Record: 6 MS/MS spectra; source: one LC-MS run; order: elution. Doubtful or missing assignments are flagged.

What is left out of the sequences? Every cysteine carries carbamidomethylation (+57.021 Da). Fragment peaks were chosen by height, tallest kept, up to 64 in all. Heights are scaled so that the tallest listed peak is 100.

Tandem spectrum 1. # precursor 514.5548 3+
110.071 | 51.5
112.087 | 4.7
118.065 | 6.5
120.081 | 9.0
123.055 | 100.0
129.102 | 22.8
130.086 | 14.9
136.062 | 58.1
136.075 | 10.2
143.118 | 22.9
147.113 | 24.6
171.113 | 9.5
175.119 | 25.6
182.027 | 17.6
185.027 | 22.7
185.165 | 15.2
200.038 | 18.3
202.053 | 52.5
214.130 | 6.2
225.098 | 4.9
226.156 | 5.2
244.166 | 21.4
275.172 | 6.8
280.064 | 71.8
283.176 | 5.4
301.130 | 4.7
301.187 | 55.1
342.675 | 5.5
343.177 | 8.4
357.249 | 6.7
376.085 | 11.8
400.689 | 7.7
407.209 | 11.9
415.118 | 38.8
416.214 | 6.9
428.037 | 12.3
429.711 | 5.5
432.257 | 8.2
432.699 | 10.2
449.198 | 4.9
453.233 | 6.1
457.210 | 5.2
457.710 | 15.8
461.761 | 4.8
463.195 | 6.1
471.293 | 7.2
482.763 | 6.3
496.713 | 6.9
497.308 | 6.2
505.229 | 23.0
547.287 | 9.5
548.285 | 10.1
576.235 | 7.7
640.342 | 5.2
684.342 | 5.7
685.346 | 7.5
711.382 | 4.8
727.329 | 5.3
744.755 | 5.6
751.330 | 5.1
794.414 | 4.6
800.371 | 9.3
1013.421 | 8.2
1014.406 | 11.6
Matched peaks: {"immonium H": 110.071, "immonium R-NH3": 112.087, "immonium Y": 136.075, "a2": 143.118, "b2": 171.113, "y1": 175.119, "y9^2": 576.235, "y8": 1014.406}
Suggested sequence: VAGYHSDYTEEN(+0.98)R (prob. 35%)

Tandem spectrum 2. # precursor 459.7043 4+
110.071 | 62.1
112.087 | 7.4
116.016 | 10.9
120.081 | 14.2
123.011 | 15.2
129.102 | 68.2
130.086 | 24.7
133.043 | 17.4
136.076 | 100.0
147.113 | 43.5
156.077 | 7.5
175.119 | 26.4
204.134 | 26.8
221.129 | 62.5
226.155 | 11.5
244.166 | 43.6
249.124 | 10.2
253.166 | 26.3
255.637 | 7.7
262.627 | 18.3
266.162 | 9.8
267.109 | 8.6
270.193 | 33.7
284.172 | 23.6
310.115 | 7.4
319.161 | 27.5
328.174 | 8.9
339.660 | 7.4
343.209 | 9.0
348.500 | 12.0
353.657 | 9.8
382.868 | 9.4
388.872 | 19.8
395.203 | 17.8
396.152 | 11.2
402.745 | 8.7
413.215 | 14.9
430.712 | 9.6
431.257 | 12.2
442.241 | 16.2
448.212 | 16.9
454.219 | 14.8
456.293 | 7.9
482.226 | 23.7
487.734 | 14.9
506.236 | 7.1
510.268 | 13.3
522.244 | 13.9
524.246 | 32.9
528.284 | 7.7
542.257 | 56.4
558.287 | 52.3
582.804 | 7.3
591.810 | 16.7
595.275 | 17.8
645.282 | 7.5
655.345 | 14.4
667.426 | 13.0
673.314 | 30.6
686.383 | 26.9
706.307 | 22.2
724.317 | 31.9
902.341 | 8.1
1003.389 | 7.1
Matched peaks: {"immonium H": 110.071, "y1-H2O": 129.102, "y1-NH3": 130.086, "immonium C(cam)": 133.043, "immonium Y": 136.076, "y1": 147.113, "y2": 204.134, "y3": 319.161, "b7^2": 430.712, "y4": 482.226, "b8^2": 487.734, "y5": 645.282}
Suggested sequence: LQHHICANCGYYN(+0.98)GK (prob. 99%)
Formula: C78H114N24O24S2; Theoretical neutral mass: 1834.7879 Da; Precursor error: +0.1 ppm; Share of listed intensity explained: 32%; Bonds covered: 7 of 14; Source protein: Large ribosomal subunit protein bL32 (rpmF, A0A857DFU1); Residues: 38-52

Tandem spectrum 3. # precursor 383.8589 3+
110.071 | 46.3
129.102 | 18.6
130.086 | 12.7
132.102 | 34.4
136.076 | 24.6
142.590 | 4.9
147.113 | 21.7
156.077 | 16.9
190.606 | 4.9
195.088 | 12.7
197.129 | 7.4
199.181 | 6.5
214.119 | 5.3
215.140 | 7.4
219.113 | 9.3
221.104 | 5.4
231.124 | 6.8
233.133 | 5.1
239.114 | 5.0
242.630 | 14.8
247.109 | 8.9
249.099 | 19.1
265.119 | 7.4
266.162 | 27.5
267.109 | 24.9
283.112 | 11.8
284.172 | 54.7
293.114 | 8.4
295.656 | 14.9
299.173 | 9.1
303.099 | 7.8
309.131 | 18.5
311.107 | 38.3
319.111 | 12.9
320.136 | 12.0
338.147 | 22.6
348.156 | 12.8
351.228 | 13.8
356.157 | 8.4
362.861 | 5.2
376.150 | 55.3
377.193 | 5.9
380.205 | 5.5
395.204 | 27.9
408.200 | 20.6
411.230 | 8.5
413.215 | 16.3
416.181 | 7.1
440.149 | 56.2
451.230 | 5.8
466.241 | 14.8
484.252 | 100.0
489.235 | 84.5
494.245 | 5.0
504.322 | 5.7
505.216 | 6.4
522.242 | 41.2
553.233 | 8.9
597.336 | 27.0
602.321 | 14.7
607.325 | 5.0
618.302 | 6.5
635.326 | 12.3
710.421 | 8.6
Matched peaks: {"immonium H": 110.071, "y1-H2O": 129.102, "y1-NH3": 130.086, "immonium Y": 136.076, "y2^2": 142.590, "y1": 147.113, "int(EH-CO)": 239.114, "y4^2": 242.630, "b2-CH4SO": 247.109, "int(EH-H2O)": 249.099, "int(YE-CO)": 265.119, "y2-H2O": 266.162, "int(EH)": 267.109, "a2": 283.112, "y2": 284.172, "int(YE)": 293.114, "y5^2": 299.173, "b2": 311.107, "int(AEH-H2O)": 320.136, "int(AEH)": 338.147, "b3-CH4SO": 376.150, "y3-H2O": 395.204, "y7-H2O^2": 411.230, "y3": 413.215, "b3": 440.149, "int(LAEH)": 451.230, "y4-H2O": 466.241, "y4": 484.252, "b4-CH4SO": 489.235, "b4": 553.233, "y5": 597.336, "b5-CH4SO": 602.321, "y6": 710.421}
Suggested sequence: M(+15.99)YELLAEHK (prob. 99%)
Formula: C51H80N12O16S; Theoretical neutral mass: 1148.5536 Da; Precursor error: +1.1 ppm; Share of listed intensity explained: 71%; Bonds covered: 7 of 8; Source protein: 2-hydroxyacyl-CoA dehydratase (GQ588_12615, A0A857DJ96); Residues: 109-117

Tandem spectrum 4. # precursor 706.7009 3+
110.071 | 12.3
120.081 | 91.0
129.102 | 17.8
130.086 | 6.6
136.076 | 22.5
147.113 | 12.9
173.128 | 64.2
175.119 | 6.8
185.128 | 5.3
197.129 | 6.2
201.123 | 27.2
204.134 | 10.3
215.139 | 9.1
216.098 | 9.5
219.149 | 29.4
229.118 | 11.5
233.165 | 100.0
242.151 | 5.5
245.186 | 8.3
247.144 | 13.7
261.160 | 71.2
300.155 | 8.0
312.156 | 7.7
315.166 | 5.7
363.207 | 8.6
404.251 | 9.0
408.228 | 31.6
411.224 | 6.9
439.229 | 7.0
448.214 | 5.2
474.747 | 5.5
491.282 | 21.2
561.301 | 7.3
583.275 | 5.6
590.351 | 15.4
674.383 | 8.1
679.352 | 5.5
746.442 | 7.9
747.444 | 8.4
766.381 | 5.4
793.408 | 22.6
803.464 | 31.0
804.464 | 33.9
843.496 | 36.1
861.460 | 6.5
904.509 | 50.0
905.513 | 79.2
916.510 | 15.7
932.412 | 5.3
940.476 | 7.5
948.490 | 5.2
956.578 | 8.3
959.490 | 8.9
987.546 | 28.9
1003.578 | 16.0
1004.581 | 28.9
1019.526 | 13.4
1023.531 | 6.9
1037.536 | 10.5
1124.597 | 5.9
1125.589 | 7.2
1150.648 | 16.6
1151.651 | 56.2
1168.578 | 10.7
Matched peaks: {"immonium H": 110.071, "immonium F": 120.081, "y1-H2O": 129.102, "y1-NH3": 130.086, "immonium Y": 136.076, "y1": 147.113, "a2": 173.128, "b2": 201.123, "y3": 411.224, "y5": 583.275, "y7": 793.408, "y8": 940.476, "y17^2": 959.490, "y10": 1124.597}
Suggested sequence: SLSQEQIAHALFPLGDYTK (prob. 90%)
Formula: C96H148N24O30; Theoretical neutral mass: 2117.0793 Da; Precursor error: +0.7 ppm; Share of listed intensity explained: 25%; Bonds covered: 7 of 18; Source protein: tRNA-specific 2-thiouridylase MnmA (mnmA, A0A857DGC0); Residues: 144-162

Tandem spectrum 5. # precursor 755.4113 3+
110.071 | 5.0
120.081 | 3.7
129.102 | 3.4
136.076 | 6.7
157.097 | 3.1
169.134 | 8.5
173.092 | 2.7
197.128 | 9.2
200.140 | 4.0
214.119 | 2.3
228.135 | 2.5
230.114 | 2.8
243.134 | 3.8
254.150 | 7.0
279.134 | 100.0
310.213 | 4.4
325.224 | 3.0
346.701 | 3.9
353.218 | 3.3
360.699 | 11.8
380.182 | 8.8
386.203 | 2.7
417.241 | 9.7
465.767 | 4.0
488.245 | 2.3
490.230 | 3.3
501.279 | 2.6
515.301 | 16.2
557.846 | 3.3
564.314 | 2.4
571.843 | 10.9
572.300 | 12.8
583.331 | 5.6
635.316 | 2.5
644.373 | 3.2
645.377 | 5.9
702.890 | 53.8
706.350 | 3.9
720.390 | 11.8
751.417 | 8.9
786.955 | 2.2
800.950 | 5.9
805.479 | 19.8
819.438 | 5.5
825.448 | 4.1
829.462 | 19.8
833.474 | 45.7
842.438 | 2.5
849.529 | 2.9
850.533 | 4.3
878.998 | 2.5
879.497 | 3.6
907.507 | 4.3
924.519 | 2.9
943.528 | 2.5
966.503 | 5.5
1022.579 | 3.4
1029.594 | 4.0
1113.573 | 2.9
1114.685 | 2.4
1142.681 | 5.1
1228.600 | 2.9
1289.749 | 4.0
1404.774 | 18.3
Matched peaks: {"immonium H": 110.071, "immonium F": 120.081, "int(VG-CO)": 129.102, "immonium Y": 136.076, "int(VG)": 157.097, "int(PV-CO)": 169.134, "int(AT)": 173.092, "int(PV)": 197.128, "int(GVG)": 214.119, "int(VGA)": 228.135, "int(GAT)": 230.114, "int(PVG)": 254.150, "y2": 279.134, "int(IPV)": 310.213, "int(PVGV)": 353.218, "b6^2": 360.699, "y3": 380.182, "b7^2": 417.241, "b8^2": 465.767, "y5-H2O": 490.230, "b9^2": 515.301, "b10^2": 571.843, "b5": 583.331, "b11^2": 645.377, "b12^2": 702.890, "b6": 720.390, "b13^2": 751.417, "b14^2": 800.950, "a7": 805.479, "b15^2": 829.462, "b7": 833.474, "y9-H2O": 842.438, "b16^2": 878.998, "b16^2 isotope": 879.497, "b17^2": 907.507, "b9": 1029.594, "a10": 1114.685, "b10": 1142.681, "b11": 1289.749, "b12": 1404.774}
Suggested sequence: RANQLHIPVIFDPVGVGATPY (prob. 99%)
Formula: C105H162N28O28; Theoretical neutral mass: 2263.2113 Da; Precursor error: +0.3 ppm; Share of listed intensity explained: 84%; Bonds covered: 15 of 20; Source protein: Hydroxyethylthiazole kinase (thiM, A0A857DGF2); Residues: 84-104

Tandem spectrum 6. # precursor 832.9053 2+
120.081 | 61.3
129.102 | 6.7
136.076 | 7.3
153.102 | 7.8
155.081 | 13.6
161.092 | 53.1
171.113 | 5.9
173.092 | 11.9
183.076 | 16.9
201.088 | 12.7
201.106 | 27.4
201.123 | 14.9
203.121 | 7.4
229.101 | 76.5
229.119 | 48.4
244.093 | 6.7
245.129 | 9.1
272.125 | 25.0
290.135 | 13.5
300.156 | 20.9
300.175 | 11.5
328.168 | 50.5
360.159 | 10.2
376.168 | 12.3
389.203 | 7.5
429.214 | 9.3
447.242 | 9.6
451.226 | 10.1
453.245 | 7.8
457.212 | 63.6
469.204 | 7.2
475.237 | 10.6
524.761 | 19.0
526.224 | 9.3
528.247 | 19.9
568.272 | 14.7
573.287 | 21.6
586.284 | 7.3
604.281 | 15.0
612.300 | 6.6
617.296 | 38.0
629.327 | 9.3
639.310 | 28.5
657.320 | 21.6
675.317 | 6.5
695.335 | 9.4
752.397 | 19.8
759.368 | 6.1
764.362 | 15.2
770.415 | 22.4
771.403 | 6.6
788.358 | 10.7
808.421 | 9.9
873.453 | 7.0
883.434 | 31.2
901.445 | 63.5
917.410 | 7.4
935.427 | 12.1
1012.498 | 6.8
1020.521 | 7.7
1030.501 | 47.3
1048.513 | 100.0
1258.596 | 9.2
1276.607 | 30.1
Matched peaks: {"immonium F": 120.081, "b2-H2O": 153.102, "y2": 161.092, "b2": 171.113, "int(EA-CO)": 173.092, "int(EA-H2O)": 183.076, "int(EA)": 201.088, "int(PM-CO)": 201.106, "int(VE-CO)": 201.123, "int(PM)": 229.101, "int(VE)": 229.119, "int(GEG)": 244.093, "int(FP)": 245.129, "y3-H2O": 272.125, "y3": 290.135, "b3": 300.156, "int(PMV)": 328.168, "int(MVE)": 360.159, "int(MFP)": 376.168, "y4": 389.203, "int(PMVE)": 457.212, "int(FPMV)": 475.237, "int(PMVEA)": 528.247, "b7-H2O": 568.272, "b7": 586.284, "y6": 617.296, "a8": 629.327, "b8-H2O": 639.310, "b8": 657.320, "b9-H2O": 752.397, "y7": 764.362, "a10": 873.453, "b10-H2O": 883.434, "b10": 901.445, "a11": 1020.521, "b11-H2O": 1030.501, "b11": 1048.513, "b13-H2O": 1258.596, "b13": 1276.607}
Suggested sequence: LGEGTGAALMFPMVEAA (prob. 99%)
Formula: C73H117N17O23S2; Theoretical neutral mass: 1663.7950 Da; Precursor error: +0.6 ppm; Share of listed intensity explained: 80%; Bonds covered: 9 of 16; Source protein: Nicotinate-nucleotide--dimethylbenzimidazole phosphoribosyltransferase (cobT, A0A857DIK5); Residues: 336-352

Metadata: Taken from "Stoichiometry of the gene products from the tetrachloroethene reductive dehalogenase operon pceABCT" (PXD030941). Origin (species): Dehalobacter restrictus. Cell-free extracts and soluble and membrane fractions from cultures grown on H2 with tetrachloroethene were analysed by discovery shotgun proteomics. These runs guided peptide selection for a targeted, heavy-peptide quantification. Cleaved with trypsin. Fragmentation: HCD; instrument: Orbitrap Exploris 480.